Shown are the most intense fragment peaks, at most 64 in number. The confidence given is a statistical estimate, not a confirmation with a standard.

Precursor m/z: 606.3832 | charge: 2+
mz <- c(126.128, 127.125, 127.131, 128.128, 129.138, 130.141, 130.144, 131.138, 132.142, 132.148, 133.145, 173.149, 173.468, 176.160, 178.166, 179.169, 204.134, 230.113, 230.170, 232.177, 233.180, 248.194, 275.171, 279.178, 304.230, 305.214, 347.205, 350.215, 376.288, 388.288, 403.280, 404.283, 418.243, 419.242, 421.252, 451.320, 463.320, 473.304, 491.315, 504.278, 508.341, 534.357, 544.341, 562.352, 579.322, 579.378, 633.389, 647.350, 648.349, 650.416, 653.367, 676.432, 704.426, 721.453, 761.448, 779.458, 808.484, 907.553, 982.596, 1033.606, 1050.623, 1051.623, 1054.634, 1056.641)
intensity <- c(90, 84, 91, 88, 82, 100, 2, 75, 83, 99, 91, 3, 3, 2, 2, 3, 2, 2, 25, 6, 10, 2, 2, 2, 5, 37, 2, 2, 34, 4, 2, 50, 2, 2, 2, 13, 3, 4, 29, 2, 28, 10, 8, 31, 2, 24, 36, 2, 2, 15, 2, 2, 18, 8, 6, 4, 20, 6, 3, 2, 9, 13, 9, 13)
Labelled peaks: 230.113 (internal-SAA) | 305.214 (cleaved tag) | 376.288 (a1+) | 404.283 (b1+) | 451.320 (y1+) | 463.320 (a2+) | 473.304 (b2-H2O+) | 491.315 (b2+) | 508.341 (y2+) | 534.357 (a3+) | 544.341 (b3-H2O+) | 562.352 (b3+) | 579.378 (y3+) | 633.389 (b4+) | 650.416 (y4+) | 676.432 (a5+) | 704.426 (b5+) | 721.453 (y5+) | 761.448 (b6+) | 808.484 (y6+)
Leading candidate: [+304.2054]-VSAAAGK[+304.2054]
Chance of being right: 0.99
Monoisotopic mass: 1210.7495 Da
Mass error: +1.9 ppm
Share of listed intensity explained: 27%
Protein: Small ribosomal subunit protein uS17A (RPS11A, P0CX47)
Neutral mass: 1210.752 Da
Residues whose order the peaks leave open: none

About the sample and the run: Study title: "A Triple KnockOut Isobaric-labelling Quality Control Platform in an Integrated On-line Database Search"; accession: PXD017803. Organism: Saccharomyces cerevisiae. enzyme=trypsin. MS/MS fragmentation: HCD.